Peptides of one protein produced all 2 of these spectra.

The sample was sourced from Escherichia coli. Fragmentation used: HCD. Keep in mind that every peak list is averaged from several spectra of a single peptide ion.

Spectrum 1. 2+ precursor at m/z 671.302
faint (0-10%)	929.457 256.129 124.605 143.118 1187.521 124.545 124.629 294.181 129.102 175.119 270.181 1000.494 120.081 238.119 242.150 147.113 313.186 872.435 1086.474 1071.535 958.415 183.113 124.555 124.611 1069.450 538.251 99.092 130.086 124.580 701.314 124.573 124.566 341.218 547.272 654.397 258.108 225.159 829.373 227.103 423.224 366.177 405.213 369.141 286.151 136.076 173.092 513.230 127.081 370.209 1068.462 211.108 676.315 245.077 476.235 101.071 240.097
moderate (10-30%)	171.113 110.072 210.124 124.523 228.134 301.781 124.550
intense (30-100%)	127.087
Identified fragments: immonium Q (101.071), immonium F (120.081), a1 (127.087), y1-H2O (129.102), y1-NH3 (130.086), immonium Y (136.076), y1 (147.113), a2 (228.134), b2-H2O (238.119), QE-H2O internal (240.097), DE internal (245.077), b2 (256.129), QE internal (258.108), y2 (294.181), b3-H2O (366.177), y3-H2O (405.213), y3 (423.224), b4 (513.230), y4 (538.251), y5 (701.314), y6 (829.373), y7 (958.415), y8-H2O (1068.462), y8-NH3 (1069.450), y8 (1086.474), y9 (1187.521)
Putative peptide: [Carbamidomethyl]-PTQEQYDEFK
Confidence in the match: very strong, 99%

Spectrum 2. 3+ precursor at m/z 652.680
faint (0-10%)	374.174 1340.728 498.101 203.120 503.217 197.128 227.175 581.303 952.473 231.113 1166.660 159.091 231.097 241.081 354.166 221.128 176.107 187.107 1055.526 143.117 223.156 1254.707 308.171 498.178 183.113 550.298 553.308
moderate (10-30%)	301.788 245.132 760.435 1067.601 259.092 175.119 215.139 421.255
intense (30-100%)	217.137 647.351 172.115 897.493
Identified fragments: immonium K(ac) (143.117), y1 (175.119), SV internal (187.107), a2 (217.137), EE-CO internal (231.097), EE-H2O internal (241.081), b2 (245.132), EE internal (259.092), K[Acetyl]H internal (308.171), b3 (374.174), y3 (421.255), b4 (503.217), y4 (550.298), y5 (647.351), y6 (760.435), y7 (897.493), y8 (1067.601), y9 (1166.660), y11 (1340.728)
Putative peptide: MLEEISSVK[Acetyl]HIPEFVR
Confidence in the match: very strong, 99%

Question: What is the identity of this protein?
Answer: Citrate synthase (gltA, P0ABH7).

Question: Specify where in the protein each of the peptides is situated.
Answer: PTQEQYDEFK (96-105), MLEEISSVKHIPEFVR (275-290).

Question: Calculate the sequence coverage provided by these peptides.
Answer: 6% of the sequence (26 out of 427 residues).